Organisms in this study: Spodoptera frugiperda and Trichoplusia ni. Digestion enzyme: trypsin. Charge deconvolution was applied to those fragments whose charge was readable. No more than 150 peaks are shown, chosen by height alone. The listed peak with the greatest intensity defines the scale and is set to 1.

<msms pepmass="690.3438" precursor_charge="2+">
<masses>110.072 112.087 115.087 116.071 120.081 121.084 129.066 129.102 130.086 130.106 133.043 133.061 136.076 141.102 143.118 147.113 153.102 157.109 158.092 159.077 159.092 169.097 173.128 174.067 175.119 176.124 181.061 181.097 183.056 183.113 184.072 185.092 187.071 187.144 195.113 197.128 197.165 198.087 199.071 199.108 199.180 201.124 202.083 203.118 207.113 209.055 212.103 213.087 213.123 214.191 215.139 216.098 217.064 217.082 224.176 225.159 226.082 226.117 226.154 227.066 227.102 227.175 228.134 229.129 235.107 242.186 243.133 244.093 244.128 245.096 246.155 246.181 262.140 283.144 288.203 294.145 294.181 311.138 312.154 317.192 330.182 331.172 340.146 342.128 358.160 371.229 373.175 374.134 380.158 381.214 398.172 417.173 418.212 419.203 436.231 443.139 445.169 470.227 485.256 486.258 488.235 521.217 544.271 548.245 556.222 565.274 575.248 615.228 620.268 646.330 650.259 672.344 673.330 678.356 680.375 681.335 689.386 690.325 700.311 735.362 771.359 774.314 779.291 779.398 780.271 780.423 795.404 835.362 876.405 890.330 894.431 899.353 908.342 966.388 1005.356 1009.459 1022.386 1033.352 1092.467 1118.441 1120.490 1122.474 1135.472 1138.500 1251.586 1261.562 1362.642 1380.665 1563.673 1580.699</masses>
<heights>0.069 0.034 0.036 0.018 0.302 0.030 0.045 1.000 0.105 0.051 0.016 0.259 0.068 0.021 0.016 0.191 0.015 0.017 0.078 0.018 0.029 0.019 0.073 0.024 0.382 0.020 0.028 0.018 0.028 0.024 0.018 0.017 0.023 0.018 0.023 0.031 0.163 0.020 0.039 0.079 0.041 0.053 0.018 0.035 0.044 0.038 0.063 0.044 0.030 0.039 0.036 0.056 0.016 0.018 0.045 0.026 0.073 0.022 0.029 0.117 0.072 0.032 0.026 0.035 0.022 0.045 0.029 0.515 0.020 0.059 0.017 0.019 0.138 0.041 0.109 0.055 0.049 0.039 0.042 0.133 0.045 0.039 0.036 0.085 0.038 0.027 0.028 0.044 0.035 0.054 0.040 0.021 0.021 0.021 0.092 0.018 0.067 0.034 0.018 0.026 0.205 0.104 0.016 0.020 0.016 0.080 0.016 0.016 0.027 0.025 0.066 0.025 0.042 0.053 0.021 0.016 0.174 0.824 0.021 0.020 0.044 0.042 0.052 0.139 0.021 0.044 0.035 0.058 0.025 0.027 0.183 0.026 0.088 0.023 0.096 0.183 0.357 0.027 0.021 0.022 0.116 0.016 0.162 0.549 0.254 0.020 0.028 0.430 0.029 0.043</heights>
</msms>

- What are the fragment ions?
  175.119 = y1 +R, 436.231 = y3 +FN, 565.274 = y4 +E, 678.356 = y5 +I, 779.398 = y6 +T, 894.431 = y7 +D, 1009.459 = y8 +D, 1138.500 = y9 +E, 1251.586 = y10 +I, 242.186 = b2 +KI, 371.229 = b3 +E, 486.258 = b4 +D, 157.109 = y1-H2O, 158.092 = y1-NH3, 419.203 = y3-NH3, 548.245 = y4-NH3, 331.172 = y5-NH3^2, 1120.490 = y9-H2O, 224.176 = b2-H2O, 225.159 = b2-NH3, 214.191 = a2, 681.335 = p-H2O^2, 358.160 = internal-IED, 112.087 = imm(R-NH3), 120.081 = imm(F), 121.084 = imm(F) iso1, 176.124 = y1 iso1

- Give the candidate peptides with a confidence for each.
    KIEDDTIEFNR, probability 0.99

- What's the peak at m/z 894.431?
  Peak at m/z 894.431, assigned y7: the last 7 residues (DTIEFNR), charge 1+.

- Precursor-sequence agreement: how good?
  +0.1 ppm, based on a calculated m/z of 690.3437.